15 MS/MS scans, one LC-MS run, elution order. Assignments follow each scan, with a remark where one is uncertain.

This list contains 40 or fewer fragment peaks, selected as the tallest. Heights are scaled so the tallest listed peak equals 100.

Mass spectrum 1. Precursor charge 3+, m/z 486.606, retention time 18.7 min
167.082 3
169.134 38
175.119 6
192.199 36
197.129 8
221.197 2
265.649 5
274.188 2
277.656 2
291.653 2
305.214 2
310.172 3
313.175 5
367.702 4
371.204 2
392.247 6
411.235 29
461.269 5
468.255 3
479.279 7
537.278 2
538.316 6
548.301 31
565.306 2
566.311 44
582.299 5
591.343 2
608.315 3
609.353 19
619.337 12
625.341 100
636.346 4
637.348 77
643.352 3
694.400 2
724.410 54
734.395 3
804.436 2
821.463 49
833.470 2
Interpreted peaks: 167.082 [int(S[Dehydrated]P)], 169.134 [int(PV-CO)], 175.119 [y1], 197.129 [int(PV)], 274.188 [y2], 277.656 [y5++], 305.214 [whole tag], 313.175 [y6++], 371.204 [y3-NH3], 392.247 [b1], 411.235 [y8++], 461.269 [b2-H2O], 468.255 [y4-NH3], 479.279 [b2], 537.278 [y5-NH3], 538.316 [a3], 548.301 [b3-H2O], 566.311 [b3], 608.315 [y6-NH3], 609.353 [a4], 619.337 [b4-H2O], 625.341 [y6], 637.348 [b4], 724.410 [y7], 734.395 [b5], 804.436 [y8-NH3], 821.463 [y8], 833.470 [b6]
Matches:
* [TMTpro]-SSSAPVAS[Dehydrated]PNVR, probability 0.90
Calculated monoisotopic mass: 1456.7959 Da; Order not shown by the fragments: S8-N10

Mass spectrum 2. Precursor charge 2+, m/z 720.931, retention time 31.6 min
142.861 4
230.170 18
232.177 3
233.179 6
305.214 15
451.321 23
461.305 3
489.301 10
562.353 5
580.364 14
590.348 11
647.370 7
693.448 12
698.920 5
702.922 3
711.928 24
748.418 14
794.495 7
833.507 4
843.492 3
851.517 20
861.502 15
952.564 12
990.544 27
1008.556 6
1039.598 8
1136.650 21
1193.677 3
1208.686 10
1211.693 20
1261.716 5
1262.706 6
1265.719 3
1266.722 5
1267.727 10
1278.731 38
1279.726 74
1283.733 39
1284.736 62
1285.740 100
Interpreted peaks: 305.214 [whole tag], 451.321 [y1], 461.305 [a2], 489.301 [b2], 562.353 [a3], 580.364 [y2], 590.348 [b3], 647.370 [b4], 693.448 [y3], 711.928 [prec-H2O++], 748.418 [b5], 794.495 [y4], 833.507 [y5-H2O], 843.492 [b6-H2O], 851.517 [y5], 861.502 [b6], 952.564 [y6], 990.544 [b7], 1039.598 [y7]
Matches:
* [TMTpro]-PSTGTLEK[TMTpro], probability 0.99
Calculated monoisotopic mass: 1439.8481 Da; Protein match: Glypican-1 (Gpc1, Q9QZF2); Location: 369-376; Order not shown by the fragments: none

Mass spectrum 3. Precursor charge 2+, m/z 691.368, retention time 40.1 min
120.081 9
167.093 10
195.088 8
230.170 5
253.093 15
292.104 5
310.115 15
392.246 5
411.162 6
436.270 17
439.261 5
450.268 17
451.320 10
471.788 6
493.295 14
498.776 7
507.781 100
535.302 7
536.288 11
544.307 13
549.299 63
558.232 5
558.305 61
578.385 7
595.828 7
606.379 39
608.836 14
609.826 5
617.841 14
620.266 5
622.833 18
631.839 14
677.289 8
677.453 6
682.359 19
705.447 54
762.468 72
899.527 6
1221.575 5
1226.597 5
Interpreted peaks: 120.081 [F immonium], 167.093 [int(GH-CO)], 195.088 [int(GH)], 253.093 [int(HD)], 310.115 [int(GHD)], 392.246 [b1], 411.162 [int(GHDT)], 450.268 [b6++], 493.295 [b2], 498.776 [b7-H2O++], 507.781 [b7++], 549.299 [b8-H2O++], 558.305 [b8++], 578.385 [a3], 606.379 [b3], 620.266 [y5], 622.833 [b9-H2O++], 631.839 [b9++], 677.289 [y6], 677.453 [a4], 682.359 [prec-H2O++], 705.447 [b4], 762.468 [b5], 899.527 [b6]
Matches:
* [TMTpro]-STLVGHDTFT, probability 0.99
Calculated monoisotopic mass: 1380.7210 Da; Protein match: Streptavidin (P22629); Location: 146-155; Order not shown by the fragments: none

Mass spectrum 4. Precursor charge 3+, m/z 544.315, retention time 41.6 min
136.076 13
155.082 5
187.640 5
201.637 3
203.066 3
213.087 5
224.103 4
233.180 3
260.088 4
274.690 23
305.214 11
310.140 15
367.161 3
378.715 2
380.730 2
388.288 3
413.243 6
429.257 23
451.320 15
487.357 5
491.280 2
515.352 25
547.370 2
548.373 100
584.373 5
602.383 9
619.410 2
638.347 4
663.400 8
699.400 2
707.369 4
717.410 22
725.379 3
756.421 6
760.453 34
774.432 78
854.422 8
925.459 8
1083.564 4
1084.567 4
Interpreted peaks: 155.082 [int(GP)], 203.066 [int(SD)], 213.087 [int(PD)], 260.088 [int(SDG)], 274.690 [y2++], 305.214 [whole tag], 310.140 [int(PPD)], 367.161 [int(DGPP)], 380.730 [y4++], 429.257 [y5++], 451.320 [y1], 487.357 [a2], 515.352 [b2], 548.373 [y2], 584.373 [b3-H2O], 602.383 [b3], 663.400 [y3], 699.400 [b4-H2O], 717.410 [b4], 756.421 [b5-H2O], 760.453 [y4], 774.432 [b5], 1083.564 [b8], 1084.567 [b8 M+1]
Matches:
* [TMTpro]-PLSDGPPDPK[TMTpro], probability 0.99
Calculated monoisotopic mass: 1629.9223 Da; Protein match: Brefeldin A-inhibited guanine nucleotide-exchange protein 1 (Arfgef1, G3X9K3); Location: 434-443; Order not shown by the fragments: P1-L2

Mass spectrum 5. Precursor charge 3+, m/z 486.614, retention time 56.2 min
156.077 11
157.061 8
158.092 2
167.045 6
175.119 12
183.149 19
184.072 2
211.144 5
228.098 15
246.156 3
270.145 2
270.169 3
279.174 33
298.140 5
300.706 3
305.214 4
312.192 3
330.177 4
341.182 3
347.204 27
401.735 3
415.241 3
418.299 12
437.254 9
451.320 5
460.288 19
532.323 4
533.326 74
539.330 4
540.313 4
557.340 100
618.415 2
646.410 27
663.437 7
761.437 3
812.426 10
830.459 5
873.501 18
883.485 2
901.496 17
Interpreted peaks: 158.092 [y1-NH3], 175.119 [y1], 183.149 [int(PI-CO)], 211.144 [int(PI)], 246.156 [y2], 270.169 [y5-H2O++], 279.174 [y5++], 298.140 [int(IDS[Dehydrated])], 305.214 [whole tag], 312.192 [int(PIT)], 330.177 [y3-NH3], 347.204 [y3], 418.299 [b1], 460.288 [y4], 533.326 [b2], 539.330 [y5-H2O], 540.313 [y5-NH3], 557.340 [y5], 618.415 [a3], 646.410 [b3], 761.437 [b4], 812.426 [y8], 830.459 [b5], 873.501 [a6], 883.485 [b6-H2O], 901.496 [b6]
Matches:
* [TMTpro]-LDIDS[Dehydrated]APITAR, probability 0.85
* something unlisted, probability 0.15
Calculated monoisotopic mass: 1456.8210 Da; Protein match: Pyruvate kinase PKM (Pkm, P52480); Location: 33-43; Order not shown by the fragments: none

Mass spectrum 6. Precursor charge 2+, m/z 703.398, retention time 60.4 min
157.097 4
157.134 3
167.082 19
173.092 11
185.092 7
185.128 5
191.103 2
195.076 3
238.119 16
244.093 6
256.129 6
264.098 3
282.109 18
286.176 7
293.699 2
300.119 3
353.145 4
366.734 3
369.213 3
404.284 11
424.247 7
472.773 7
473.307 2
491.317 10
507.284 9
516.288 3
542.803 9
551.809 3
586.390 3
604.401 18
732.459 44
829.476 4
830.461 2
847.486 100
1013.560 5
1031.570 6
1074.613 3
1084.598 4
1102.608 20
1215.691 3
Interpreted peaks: 157.097 [int(PS-CO)], 157.134 [int(AL-CO)], 167.082 [int(PS-H2O)], 173.092 [y2-H2O], 185.092 [int(PS)], 185.128 [int(AL)], 191.103 [y2], 238.119 [int(PSA-H2O)], 244.093 [int(QD)], 256.129 [int(PSA)], 282.109 [int(DPS-H2O)], 286.176 [y3-H2O], 300.119 [int(DPS)], 369.213 [int(PSAL)], 404.284 [b1], 473.307 [b2-H2O], 491.317 [b2], 586.390 [b3-H2O], 604.401 [b3], 732.459 [b4], 829.476 [b5-H2O], 830.461 [b5-NH3], 847.486 [b5], 1013.560 [b7-H2O], 1031.570 [b7], 1074.613 [a8], 1084.598 [b8-H2O], 1102.608 [b8], 1215.691 [b9]
Matches:
* [TMTpro]-VSLQDPSALAT, probability 0.99
Calculated monoisotopic mass: 1404.7785 Da; Protein match: Microtubule-associated protein 2 (Map2, P20357); Location: 350-360; Order not shown by the fragments: P6-S7, A10-T11

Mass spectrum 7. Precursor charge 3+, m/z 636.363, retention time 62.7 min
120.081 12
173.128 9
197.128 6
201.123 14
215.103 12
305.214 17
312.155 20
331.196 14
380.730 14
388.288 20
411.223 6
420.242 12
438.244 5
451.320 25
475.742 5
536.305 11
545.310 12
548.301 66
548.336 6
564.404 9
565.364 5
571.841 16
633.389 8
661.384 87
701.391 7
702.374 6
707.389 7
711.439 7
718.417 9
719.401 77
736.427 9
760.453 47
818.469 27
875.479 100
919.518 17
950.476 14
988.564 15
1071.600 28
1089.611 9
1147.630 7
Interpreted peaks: nothing assigned
Matches: unidentified

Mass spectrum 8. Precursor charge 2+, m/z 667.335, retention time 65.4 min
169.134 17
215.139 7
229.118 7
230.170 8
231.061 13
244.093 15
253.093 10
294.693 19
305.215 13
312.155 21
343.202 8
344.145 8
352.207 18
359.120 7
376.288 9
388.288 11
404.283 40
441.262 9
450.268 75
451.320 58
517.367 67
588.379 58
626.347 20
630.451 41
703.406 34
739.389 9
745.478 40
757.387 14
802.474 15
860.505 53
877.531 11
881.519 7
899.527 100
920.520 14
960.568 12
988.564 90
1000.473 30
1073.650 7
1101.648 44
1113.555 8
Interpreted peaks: 305.215 [whole tag], 626.347 [b3], 739.389 [b4-H2O], 757.387 [b4], 1000.473 [b6], 1113.555 [b7]
Matches:
* [TMTpro]-SFSMQDLTT, probability 0.55
* something unlisted, probability 0.45

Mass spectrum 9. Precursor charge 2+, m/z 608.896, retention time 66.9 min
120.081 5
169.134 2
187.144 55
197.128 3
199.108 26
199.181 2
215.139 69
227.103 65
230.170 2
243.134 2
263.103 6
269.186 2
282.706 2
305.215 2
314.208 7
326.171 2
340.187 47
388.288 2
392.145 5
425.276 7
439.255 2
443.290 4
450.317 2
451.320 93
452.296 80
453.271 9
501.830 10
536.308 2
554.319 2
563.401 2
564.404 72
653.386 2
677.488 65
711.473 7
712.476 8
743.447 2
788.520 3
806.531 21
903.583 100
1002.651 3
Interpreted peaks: 187.144 [a2], 197.128 [b2-H2O], 199.108 [int(PE-CO)], 215.139 [b2], 227.103 [int(PE)], 243.134 [int(EL)], 305.215 [whole tag], 314.208 [b3], 326.171 [int(VPE)], 340.187 [int(PEL)], 439.255 [int(LVPE)], 443.290 [y5-H2O++], 451.320 [y1], 452.296 [y5++], 453.271 [int(PELI)], 501.830 [y6++], 564.404 [y2], 653.386 [b6], 677.488 [y3], 788.520 [y4-H2O], 806.531 [y4], 903.583 [y5], 1002.651 [y6]
Matches:
* TLVPELIK[TMTpro], probability 0.99
Calculated monoisotopic mass: 1215.7763 Da; Protein match: Methylmalonyl-CoA mutase, mitochondrial (Mmut, P16332); Location: 678-685; Order not shown by the fragments: T1-L2

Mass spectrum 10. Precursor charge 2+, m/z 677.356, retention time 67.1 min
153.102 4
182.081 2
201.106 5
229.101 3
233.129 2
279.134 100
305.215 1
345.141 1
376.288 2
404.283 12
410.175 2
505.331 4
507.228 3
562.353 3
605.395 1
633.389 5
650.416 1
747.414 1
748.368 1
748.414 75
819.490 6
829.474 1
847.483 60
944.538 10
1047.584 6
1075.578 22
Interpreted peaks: 182.081 [y1], 201.106 [int(PM-CO)], 229.101 [int(PM)], 279.134 [y2], 305.215 [whole tag], 345.141 [int(TGAD)], 376.288 [a1], 404.283 [b1], 410.175 [y3], 505.331 [b2], 507.228 [y4], 562.353 [b3], 605.395 [a4], 633.389 [b4], 748.414 [b5], 819.490 [a6], 829.474 [b6-H2O], 847.483 [b6], 944.538 [b7], 1047.584 [a8], 1075.578 [b8]
Matches:
* [TMTpro]-VTGADVPMPY, probability 0.99
Calculated monoisotopic mass: 1352.6971 Da; Protein match: Pyruvate dehydrogenase E1 component subunit beta, mitochondrial (Pdhb, Q9D051); Location: 325-334; Order not shown by the fragments: none

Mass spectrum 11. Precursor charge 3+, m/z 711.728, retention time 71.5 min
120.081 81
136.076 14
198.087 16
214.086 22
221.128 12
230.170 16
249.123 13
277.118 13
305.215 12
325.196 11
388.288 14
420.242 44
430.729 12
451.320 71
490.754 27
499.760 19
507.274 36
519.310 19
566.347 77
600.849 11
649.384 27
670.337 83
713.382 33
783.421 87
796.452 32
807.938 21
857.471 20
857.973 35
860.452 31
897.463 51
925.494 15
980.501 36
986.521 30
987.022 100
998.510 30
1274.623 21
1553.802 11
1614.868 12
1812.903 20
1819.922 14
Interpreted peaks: 120.081 [F immonium], 305.215 [whole tag], 420.242 [b1], 451.320 [y1], 519.310 [b2], 600.849 [y7++], 807.938 [y11++], 857.471 [y12++], 857.973 [y12++ M+1], 1614.868 [y11]
Matches:
* [TMTpro]-DVPTSEQPELFLK[TMTpro] plus a sodium ion in place of a proton (+21.982 Da), site not determined, probability 0.35
* something unlisted, probability 0.65

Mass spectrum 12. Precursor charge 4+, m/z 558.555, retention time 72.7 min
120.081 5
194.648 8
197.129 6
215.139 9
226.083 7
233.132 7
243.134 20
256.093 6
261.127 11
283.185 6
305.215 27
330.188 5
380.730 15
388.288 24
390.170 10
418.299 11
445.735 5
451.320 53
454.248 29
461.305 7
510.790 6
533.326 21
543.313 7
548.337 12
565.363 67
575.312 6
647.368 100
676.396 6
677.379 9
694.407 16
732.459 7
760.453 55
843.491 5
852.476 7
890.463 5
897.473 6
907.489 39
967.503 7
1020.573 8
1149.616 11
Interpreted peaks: 215.139 [int(LE-CO)], 233.132 [int(LM[Oxidation]-CO)], 243.134 [int(LE)], 261.127 [int(LM[Oxidation])], 283.185 [y2++], 305.215 [whole tag], 390.170 [int(M[Oxidation]LE)], 418.299 [b1], 451.320 [y1], 533.326 [b2], 548.337 [y2-NH3], 565.363 [y2], 647.368 [b3], 676.396 [y3-H2O], 677.379 [y3-NH3], 694.407 [y3], 732.459 [a4], 760.453 [b4], 843.491 [b5-CH4SO], 852.476 [y5], 890.463 [b5-NH3], 907.489 [b5], 967.503 [y6], 1020.573 [b6], 1149.616 [b7]
Matches:
* [TMTpro]-LDNLM[Oxidation]LELDGTENK[TMTpro] at M+2, probability 0.99
Calculated monoisotopic mass: 2228.1855 Da; Protein match: Gamma-enolase (Eno2, P17183); Location: 90-103; Order not shown by the fragments: G10-T11

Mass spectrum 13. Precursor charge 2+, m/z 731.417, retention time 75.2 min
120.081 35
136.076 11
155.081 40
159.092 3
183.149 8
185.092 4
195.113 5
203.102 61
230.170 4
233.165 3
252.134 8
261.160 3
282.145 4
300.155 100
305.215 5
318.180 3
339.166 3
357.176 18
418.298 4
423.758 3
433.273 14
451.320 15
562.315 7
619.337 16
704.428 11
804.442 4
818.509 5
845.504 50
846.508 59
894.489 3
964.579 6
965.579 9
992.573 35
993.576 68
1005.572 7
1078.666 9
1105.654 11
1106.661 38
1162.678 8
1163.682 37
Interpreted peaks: 120.081 [F immonium], 155.081 [int(GP)], 185.092 [y2-H2O], 195.113 [int(PP)], 203.102 [y2], 233.165 [int(IF-CO)], 252.134 [int(GPP)], 261.160 [int(IF)], 282.145 [y3-H2O], 300.155 [y3], 305.215 [whole tag], 318.180 [int(FIG)], 339.166 [y4-H2O], 357.176 [y4], 433.273 [b1], 562.315 [b2], 619.337 [b3], 845.504 [b5], 964.579 [a6], 992.573 [b6], 1105.654 [b7], 1162.678 [b8]
Matches:
* [TMTpro]-QEGIIFIGPPS, probability 0.99
Calculated monoisotopic mass: 1460.8200 Da; Protein match: Methylcrotonoyl-CoA carboxylase subunit alpha, mitochondrial (Mccc1, Q99MR8); Location: 140-150; Order not shown by the fragments: P10-S11

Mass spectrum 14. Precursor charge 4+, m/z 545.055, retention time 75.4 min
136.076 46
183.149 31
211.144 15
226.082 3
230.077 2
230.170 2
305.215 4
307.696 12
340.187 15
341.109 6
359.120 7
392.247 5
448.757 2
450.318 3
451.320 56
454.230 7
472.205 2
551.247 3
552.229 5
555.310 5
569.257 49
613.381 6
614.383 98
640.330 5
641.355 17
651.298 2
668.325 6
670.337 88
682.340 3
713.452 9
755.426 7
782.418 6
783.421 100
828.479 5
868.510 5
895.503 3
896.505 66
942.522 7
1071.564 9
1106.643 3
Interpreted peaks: 136.076 [Y immonium], 183.149 [int(LP-CO)], 211.144 [int(LP)], 230.077 [int(ND)], 305.215 [whole tag], 307.696 [y2++], 340.187 [int(PIE)], 341.109 [int(END-H2O)], 359.120 [int(END)], 392.247 [b1], 451.320 [y1], 454.230 [int(PIEN)], 472.205 [int(IEND)], 555.310 [b2], 569.257 [int(PIEND)], 614.383 [y2], 641.355 [y8++], 668.325 [int(PIENDV)], 670.337 [b3], 713.452 [y3], 755.426 [a4], 783.421 [b4], 828.479 [y4], 868.510 [a5], 896.505 [b5], 942.522 [y5], 1071.564 [y6], 1106.643 [b7]
Matches:
* [TMTpro]-SYDLLPIENDVYK[TMTpro], probability 0.99
Calculated monoisotopic mass: 2176.1913 Da; Protein match: Syntaxin-binding protein 1 (Stxbp1, O08599); Location: 253-265; Order not shown by the fragments: P6-I7

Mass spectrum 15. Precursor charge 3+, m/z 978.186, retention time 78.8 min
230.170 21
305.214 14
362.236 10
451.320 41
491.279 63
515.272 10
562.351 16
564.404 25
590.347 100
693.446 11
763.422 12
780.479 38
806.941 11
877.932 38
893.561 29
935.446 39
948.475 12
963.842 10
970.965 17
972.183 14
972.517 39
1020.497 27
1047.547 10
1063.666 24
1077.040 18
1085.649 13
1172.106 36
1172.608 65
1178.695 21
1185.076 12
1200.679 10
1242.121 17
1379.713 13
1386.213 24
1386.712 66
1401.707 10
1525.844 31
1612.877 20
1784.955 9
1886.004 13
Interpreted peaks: 305.214 [whole tag], 362.236 [b1], 451.320 [y1], 491.279 [b2], 562.351 [a3], 564.404 [y2], 590.347 [b3], 693.446 [y3], 763.422 [y11++], 780.479 [y4], 806.941 [y12++], 893.561 [y5], 948.475 [b6], 972.183 [prec-H2O+++], 972.517 [prec-NH3+++], 1047.547 [b7], 1063.666 [y7], 1172.106 [y19++], 1172.608 [y19++ M+1], 1200.679 [y8], 1525.844 [y11], 1612.877 [y12], 1784.955 [y14], 1886.004 [y15]
Matches:
* [TMTpro]-GEVPC[Carbamidomethyl]TVTTASPLDDAVLSELK[TMTpro] plus a sodium ion in place of a proton (+21.982 Da), site not determined, probability 0.90
Protein match: ATP synthase peripheral stalk subunit OSCP, mitochondrial (Atp5po, Q9DB20); Location: 137-158

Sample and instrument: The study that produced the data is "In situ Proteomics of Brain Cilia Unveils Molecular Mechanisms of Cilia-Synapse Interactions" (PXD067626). Derived from Mus musculus. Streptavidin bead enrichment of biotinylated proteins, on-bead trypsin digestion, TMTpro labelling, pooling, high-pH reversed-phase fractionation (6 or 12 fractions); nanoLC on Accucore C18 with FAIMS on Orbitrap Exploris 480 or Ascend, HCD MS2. Experimental condition: extract: streptavidin-enriched biotinylated proteins; fraction: fraction 5. The digestion used trypsin. The fragments were produced by HCD.